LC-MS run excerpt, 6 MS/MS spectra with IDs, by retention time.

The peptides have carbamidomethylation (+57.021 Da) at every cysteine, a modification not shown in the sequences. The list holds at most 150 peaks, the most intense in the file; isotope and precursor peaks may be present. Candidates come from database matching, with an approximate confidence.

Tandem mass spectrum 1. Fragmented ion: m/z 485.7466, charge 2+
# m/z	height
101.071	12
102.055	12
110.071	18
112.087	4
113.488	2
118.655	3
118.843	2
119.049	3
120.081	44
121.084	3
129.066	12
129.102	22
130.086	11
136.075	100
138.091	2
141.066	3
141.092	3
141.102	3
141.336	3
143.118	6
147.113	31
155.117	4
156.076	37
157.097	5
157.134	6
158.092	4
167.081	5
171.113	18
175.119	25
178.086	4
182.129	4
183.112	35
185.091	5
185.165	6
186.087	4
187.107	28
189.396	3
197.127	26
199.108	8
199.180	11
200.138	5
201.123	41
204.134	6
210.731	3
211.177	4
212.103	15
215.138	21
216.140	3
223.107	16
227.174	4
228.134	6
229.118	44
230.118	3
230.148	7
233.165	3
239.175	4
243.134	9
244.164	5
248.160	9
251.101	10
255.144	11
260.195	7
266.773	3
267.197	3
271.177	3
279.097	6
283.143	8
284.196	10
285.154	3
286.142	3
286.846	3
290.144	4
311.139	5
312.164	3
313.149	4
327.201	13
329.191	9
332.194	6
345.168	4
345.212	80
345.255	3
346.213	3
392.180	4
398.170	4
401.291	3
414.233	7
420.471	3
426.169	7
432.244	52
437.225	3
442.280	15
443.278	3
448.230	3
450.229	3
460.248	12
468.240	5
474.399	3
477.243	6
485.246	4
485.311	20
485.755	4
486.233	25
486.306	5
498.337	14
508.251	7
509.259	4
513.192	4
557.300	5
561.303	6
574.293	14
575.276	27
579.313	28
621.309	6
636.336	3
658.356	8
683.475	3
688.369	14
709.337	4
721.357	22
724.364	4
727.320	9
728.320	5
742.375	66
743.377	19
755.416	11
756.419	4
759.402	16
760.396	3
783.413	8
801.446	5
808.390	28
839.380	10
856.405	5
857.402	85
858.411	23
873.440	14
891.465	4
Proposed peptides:
1) IDYFSPTK (firm, 99%)
PTMs: none
Intensity explained: 48%
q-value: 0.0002
Protein's organism: Marchantia polymorpha
Order taken from the database: none
Annotated peaks: 147.113 [y1], 248.160 [y2], 345.212 [y3], 432.244 [y4], 579.313 [y5], 742.375 [y6], 857.402 [y7], 229.118 [b2], 392.180 [b3], 129.102 [y1-H2O], 130.086 [y1-NH3], 230.148 [y2-H2O], 327.201 [y3-H2O], 414.233 [y4-H2O], 561.303 [y5-H2O], 724.364 [y6-H2O], 201.123 [a2], 157.097 [int SP-CO], 167.081 [int SP-H2O], 171.113 [int PT-CO], 185.091 [int SP], 199.108 [int PT], 251.101 [int DY-CO], 279.097 [int DY], 283.143 [int YF-CO], 286.142 [int SPT], 311.139 [int YF], 398.170 [int YFS], 120.081 [immonium F], 136.075 [immonium Y], 121.084 [immonium F iso1], 230.118 [b2 iso1], 346.213 [y3 iso1], 743.377 [y6 iso1], 858.411 [y7 iso1]

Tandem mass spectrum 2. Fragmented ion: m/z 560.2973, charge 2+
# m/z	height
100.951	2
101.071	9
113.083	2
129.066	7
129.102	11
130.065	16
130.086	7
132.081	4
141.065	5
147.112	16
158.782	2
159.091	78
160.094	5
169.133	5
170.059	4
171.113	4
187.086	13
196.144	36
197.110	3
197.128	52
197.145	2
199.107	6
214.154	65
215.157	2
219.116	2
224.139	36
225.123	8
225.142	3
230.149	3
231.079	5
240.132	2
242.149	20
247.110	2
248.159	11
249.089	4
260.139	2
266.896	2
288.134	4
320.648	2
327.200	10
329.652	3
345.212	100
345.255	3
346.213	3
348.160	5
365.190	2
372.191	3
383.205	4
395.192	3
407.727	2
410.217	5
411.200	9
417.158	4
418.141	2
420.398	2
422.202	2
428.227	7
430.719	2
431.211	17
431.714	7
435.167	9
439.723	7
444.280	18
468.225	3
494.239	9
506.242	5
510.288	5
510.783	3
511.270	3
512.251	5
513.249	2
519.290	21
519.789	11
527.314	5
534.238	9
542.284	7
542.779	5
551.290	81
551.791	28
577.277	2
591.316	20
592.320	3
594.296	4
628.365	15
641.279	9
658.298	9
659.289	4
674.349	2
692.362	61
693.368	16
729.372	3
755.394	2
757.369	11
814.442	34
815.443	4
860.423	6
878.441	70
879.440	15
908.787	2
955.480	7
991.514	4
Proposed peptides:
1) QLWTM[+15.9949]VPTK (firm, 99%)
PTMs: oxidation on M5
Intensity explained: 80%
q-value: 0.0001
Order taken from the database: Q1-L2
Annotated peaks: 147.112 [y1], 248.159 [y2], 345.212 [y3], 444.280 [y4], 591.316 [y5], 692.362 [y6], 878.441 [y7], 439.723 [y7++], 242.149 [b2], 428.227 [b3], 129.102 [y1-H2O], 130.086 [y1-NH3], 230.149 [y2-H2O], 327.200 [y3-H2O], 527.314 [y5-CH4SO], 628.365 [y6-CH4SO], 674.349 [y6-H2O], 814.442 [y7-CH4SO], 860.423 [y7-H2O], 407.727 [y7-CH4SO++], 430.719 [y7-H2O++], 431.211 [y7-NH3++], 224.139 [b2-H2O], 225.123 [b2-NH3], 410.217 [b3-H2O], 411.200 [b3-NH3], 512.251 [b4-NH3], 658.298 [b5-H2O], 659.289 [b5-NH3], 757.369 [b6-H2O], 101.071 [a1], 214.154 [a2], 551.290 [prec-H2O++], 169.133 [int VP-CO], 171.113 [int PT-CO], 197.128 [int VP], 199.107 [int PT], 219.116 [int M[+15.9949]V-CO], 231.079 [int TM[+15.9949]-H2O], 247.110 [int M[+15.9949]V], 249.089 [int TM[+15.9949]], 260.139 [int WT-CO], 288.134 [int WT], 348.160 [int TM[+15.9949]V], 417.158 [int WTM[+15.9949]-H2O], 435.167 [int WTM[+15.9949]], 534.238 [int WTM[+15.9949]V], 159.091 [immonium W], 160.094 [immonium W iso1], 215.157 [a2 iso1], 225.142 [b2-H2O iso1], 346.213 [y3 iso1], 431.714 [y7-NH3++ iso1], 551.791 [prec-H2O++ iso1], 592.320 [y5 iso1], 693.368 [y6 iso1], 815.443 [y7-CH4SO iso1], 879.440 [y7 iso1]

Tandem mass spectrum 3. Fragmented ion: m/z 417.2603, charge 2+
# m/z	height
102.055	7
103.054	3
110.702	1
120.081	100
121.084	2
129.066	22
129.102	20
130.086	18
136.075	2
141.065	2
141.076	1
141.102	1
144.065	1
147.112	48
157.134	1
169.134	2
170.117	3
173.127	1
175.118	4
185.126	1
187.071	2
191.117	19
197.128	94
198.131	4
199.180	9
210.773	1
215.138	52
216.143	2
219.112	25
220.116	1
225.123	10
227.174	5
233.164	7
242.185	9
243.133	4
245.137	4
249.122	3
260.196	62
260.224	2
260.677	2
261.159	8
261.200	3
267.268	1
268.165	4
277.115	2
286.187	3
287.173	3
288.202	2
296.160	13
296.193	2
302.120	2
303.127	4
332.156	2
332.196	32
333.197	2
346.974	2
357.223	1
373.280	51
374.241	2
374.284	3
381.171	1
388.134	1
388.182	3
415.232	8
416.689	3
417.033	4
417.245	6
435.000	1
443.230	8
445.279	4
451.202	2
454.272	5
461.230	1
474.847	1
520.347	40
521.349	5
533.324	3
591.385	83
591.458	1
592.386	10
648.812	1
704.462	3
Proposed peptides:
1) EIAFILK (firm, 99%)
PTMs: none
Intensity explained: 75%
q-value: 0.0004
Protein's organism: Marchantia polymorpha
Order taken from the database: none
Annotated peaks: 147.112 [y1], 260.196 [y2], 373.280 [y3], 520.347 [y4], 260.677 [y4++], 591.385 [y5], 296.193 [y5++], 704.462 [y6], 243.133 [b2], 129.102 [y1-H2O], 130.086 [y1-NH3], 242.185 [y2-H2O], 225.123 [b2-H2O], 296.160 [b3-H2O], 443.230 [b4-H2O], 102.055 [a1], 215.138 [a2], 157.134 [int IA-CO], 185.126 [int IA], 191.117 [int AF-CO], 199.180 [int IL-CO], 219.112 [int AF], 227.174 [int IL], 233.164 [int FI-CO], 261.159 [int FI], 332.196 [int IAF], 374.241 [int FIL], 445.279 [int IAFI], 120.081 [immonium F], 121.084 [immonium F iso1], 216.143 [a2 iso1], 220.116 [int AF iso1], 333.197 [int IAF iso1], 374.284 [y3 iso1], 521.349 [y4 iso1], 592.386 [y5 iso1]

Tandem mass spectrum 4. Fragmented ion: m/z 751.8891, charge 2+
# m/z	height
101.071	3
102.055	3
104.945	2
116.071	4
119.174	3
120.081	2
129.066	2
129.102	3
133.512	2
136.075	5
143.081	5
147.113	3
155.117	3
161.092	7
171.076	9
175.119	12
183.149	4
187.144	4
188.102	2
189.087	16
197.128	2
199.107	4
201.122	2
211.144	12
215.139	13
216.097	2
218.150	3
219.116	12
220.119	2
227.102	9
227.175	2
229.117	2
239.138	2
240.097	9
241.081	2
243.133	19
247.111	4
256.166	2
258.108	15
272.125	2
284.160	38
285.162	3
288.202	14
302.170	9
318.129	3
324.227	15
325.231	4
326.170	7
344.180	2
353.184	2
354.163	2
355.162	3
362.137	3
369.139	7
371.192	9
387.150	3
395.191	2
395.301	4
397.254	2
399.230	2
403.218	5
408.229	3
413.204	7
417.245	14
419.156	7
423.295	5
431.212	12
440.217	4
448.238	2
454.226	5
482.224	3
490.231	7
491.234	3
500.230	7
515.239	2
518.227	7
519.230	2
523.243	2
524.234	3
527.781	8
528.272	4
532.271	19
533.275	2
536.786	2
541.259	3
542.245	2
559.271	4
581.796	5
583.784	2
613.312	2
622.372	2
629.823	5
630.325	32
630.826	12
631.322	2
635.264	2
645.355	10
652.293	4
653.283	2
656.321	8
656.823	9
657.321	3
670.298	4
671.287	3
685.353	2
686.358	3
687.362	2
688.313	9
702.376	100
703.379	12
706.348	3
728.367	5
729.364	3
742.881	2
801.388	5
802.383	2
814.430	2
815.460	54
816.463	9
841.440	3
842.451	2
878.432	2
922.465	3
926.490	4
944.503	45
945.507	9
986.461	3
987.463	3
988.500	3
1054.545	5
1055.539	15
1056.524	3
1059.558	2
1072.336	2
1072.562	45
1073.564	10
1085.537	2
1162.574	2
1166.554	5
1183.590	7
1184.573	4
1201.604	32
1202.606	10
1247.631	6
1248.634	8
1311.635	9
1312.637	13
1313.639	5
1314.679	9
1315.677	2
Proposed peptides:
1) STLEQEIGLDELR (firm, 99%)
PTMs: none
Intensity explained: 68%
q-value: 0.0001
Protein's organism: Marchantia polymorpha
Order taken from the database: S1-T2
Annotated peaks: 175.119 [y1], 288.202 [y2], 417.245 [y3], 532.271 [y4], 645.355 [y5], 702.376 [y6], 815.460 [y7], 408.229 [y7++], 944.503 [y8], 1072.562 [y9], 536.786 [y9++], 1201.604 [y10], 1314.679 [y11], 189.087 [b2], 302.170 [b3], 431.212 [b4], 559.271 [b5], 688.313 [b6], 399.230 [y3-H2O], 515.239 [y4-NH3], 685.353 [y6-NH3], 926.490 [y8-H2O], 1054.545 [y9-H2O], 1055.539 [y9-NH3], 527.781 [y9-H2O++], 528.272 [y9-NH3++], 1183.590 [y10-H2O], 1184.573 [y10-NH3], 171.076 [b2-H2O], 284.160 [b3-H2O], 413.204 [b4-H2O], 541.259 [b5-H2O], 542.245 [b5-NH3], 670.298 [b6-H2O], 671.287 [b6-NH3], 1311.635 [b12-NH3], 161.092 [a2], 403.218 [a4], 742.881 [prec-H2O++], 187.144 [int TL-CO], 197.128 [int TL-H2O], 201.122 [int LD-CO], 215.139 [int TL], 229.117 [int LD], 240.097 [int EQ-H2O], 243.133 [int LE], 258.108 [int EQ], 326.170 [int TLE-H2O], 344.180 [int TLE], 353.184 [int LEQ-H2O], 369.139 [int EQE-H2O], 371.192 [int LEQ], 387.150 [int EQE], 500.230 [int LEQE], 101.071 [immonium Q], 102.055 [immonium E], 285.162 [b3-H2O iso1], 533.275 [y4 iso1], 703.379 [y6 iso1], 816.463 [y7 iso1], 945.507 [y8 iso1], 1073.564 [y9 iso1], 1202.606 [y10 iso1], 1312.637 [b12-NH3 iso1], 1313.639 [b12-NH3 iso2], 1315.677 [y11 iso1]

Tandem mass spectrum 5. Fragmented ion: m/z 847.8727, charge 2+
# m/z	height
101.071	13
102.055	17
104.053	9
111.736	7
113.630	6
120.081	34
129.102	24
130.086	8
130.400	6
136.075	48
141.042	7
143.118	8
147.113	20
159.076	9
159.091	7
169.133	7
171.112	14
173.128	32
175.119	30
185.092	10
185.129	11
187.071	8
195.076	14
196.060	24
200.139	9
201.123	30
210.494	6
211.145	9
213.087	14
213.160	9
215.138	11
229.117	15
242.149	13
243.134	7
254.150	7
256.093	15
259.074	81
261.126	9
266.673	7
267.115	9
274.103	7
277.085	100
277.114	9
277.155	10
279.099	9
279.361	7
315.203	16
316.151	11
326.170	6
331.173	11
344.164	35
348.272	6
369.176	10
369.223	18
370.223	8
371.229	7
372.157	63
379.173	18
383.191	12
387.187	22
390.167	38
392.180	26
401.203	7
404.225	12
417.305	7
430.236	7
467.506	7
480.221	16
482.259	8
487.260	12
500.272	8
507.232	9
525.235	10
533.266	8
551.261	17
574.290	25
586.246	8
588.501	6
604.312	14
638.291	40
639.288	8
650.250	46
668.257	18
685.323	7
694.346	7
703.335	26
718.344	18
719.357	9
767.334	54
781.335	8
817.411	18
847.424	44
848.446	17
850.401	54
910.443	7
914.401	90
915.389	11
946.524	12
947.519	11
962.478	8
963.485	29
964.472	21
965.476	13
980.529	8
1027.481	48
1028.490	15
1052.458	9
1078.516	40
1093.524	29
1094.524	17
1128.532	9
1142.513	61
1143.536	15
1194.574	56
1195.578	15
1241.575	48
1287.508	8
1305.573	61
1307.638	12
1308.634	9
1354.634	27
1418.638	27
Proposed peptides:
1) EM[+15.9949]IYDLFESATGM[+15.9949]R (firm, 99%)
PTMs: oxidation on M2 and oxidation on M13
Intensity explained: 55%
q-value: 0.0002
Order taken from the database: E1-M2, G12-M13
Annotated peaks: 175.119 [y1], 379.173 [y3], 480.221 [y4], 551.261 [y5], 638.291 [y6], 767.334 [y7], 914.401 [y8], 1027.481 [y9], 1142.513 [y10], 1305.573 [y11], 1418.638 [y12], 277.085 [b2], 390.167 [b3], 668.257 [b5], 781.335 [b6], 487.260 [y5-CH4SO], 574.290 [y6-CH4SO], 703.335 [y7-CH4SO], 850.401 [y8-CH4SO], 963.485 [y9-CH4SO], 1078.516 [y10-CH4SO], 1241.575 [y11-CH4SO], 213.087 [b2-CH4SO], 259.074 [b2-H2O], 326.170 [b3-CH4SO], 372.157 [b3-H2O], 650.250 [b5-H2O], 102.055 [a1], 159.076 [int SA], 229.117 [int DL], 261.126 [int M[+15.9949]I], 277.155 [int IY], 279.099 [int YD], 392.180 [int IYD], 104.053 [immonium M], 120.081 [immonium F], 136.075 [immonium Y], 639.288 [y6 iso1], 1028.490 [y9 iso1]
Probably mixed in: TVDALTEFVNAEAGTR/2 at m/z 847.42, with 201.123 [b2], 316.151 [b3], 387.187 [b4], 404.225 [y4], 500.272 [b5], 533.266 [y5], 718.344 [y7], 817.411 [y8], 1093.524 [y10], 1194.574 [y11]

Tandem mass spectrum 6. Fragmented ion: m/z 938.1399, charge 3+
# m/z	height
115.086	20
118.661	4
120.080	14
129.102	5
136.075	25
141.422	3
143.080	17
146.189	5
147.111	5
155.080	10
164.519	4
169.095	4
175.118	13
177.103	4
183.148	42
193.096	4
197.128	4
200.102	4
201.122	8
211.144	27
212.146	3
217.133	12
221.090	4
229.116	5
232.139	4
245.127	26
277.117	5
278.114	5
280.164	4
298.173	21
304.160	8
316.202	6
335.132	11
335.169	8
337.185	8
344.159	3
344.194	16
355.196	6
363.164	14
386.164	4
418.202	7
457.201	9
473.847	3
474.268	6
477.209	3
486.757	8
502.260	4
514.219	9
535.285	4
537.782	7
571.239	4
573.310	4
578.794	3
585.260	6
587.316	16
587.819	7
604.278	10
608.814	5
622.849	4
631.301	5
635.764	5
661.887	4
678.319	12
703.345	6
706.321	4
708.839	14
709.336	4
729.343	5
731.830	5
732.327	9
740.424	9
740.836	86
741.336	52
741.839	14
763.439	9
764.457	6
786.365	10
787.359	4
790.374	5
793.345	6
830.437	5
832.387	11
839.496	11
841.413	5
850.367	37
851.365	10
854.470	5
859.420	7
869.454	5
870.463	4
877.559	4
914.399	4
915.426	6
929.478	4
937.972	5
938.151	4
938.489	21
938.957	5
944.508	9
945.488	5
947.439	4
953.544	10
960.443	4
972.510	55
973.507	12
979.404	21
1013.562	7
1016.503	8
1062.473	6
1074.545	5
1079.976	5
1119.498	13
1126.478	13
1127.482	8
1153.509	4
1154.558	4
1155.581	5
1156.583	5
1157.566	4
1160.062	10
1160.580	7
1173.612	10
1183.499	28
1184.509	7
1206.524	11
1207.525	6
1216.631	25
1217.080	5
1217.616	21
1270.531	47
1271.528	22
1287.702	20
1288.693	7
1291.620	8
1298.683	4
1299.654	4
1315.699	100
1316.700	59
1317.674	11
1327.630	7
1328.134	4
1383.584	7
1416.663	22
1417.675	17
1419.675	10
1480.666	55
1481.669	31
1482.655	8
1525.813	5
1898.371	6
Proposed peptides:
1) KVGYNADKIPFVPISGFEGDNM[+15.9949]IER (good, 90%)
PTMs: oxidation on M22
Intensity explained: 63%
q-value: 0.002
Order taken from the database: K1-F11, P13-I14, N21-I23
Annotated peaks: 175.118 [y1], 304.160 [y2], 678.319 [y5], 793.345 [y6], 850.367 [y7], 979.404 [y8], 1126.478 [y9], 1183.499 [y10], 1270.531 [y11], 635.764 [y11++], 1480.666 [y13], 740.836 [y13++], 790.374 [y14++], 729.343 [y6-CH4SO], 786.365 [y7-CH4SO], 1062.473 [y9-CH4SO], 1119.498 [y10-CH4SO], 1206.524 [y11-CH4SO], 1416.663 [y13-CH4SO], 708.839 [y13-CH4SO++], 731.830 [y13-H2O++], 732.327 [y13-NH3++], 211.144 [b2-NH3], 859.420 [b8-NH3], 972.510 [b9-NH3], 486.757 [b9-NH3++], 535.285 [b10-NH3++], 1216.631 [b11-NH3], 608.814 [b11-NH3++], 1315.699 [b12-NH3], 193.096 [int GY-CO], 197.128 [int VP], 201.122 [int IS], 217.133 [int PF-CO], 221.090 [int GY], 245.127 [int PF], 277.117 [int FE], 278.114 [int YN], 280.164 [int PIS-H2O], 298.173 [int PIS], 335.132 [int GYN], 344.194 [int PFV], 355.196 [int PISG], 502.260 [int PISGF], 631.301 [int PISGFE], 120.080 [immonium F], 136.075 [immonium Y], 212.146 [b2-NH3 iso1], 709.336 [y13-CH4SO++ iso1], 741.336 [y13++ iso1], 741.839 [y13++ iso2], 851.365 [y7 iso1], 973.507 [b9-NH3 iso1], 1127.482 [y9 iso1], 1184.509 [y10 iso1], 1207.525 [y11-CH4SO iso1], 1271.528 [y11 iso1], 1316.700 [b12-NH3 iso1], 1417.675 [y13-CH4SO iso1], 1481.669 [y13 iso1]

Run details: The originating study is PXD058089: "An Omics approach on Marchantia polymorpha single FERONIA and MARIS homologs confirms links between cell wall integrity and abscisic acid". Taxon: Marchantia polymorpha. Conditions of this sample: run type: fraction series; material: thallus with rhizoids; pooled conditions: Tak-1, Tak-2, Mpfer-1, Mpmri-1; extract: strong cation exchange fractionation; fraction: SCX fraction 6. Digested with trypsin. The spectra come from Q Exactive Plus, and fragmentation was by HCD.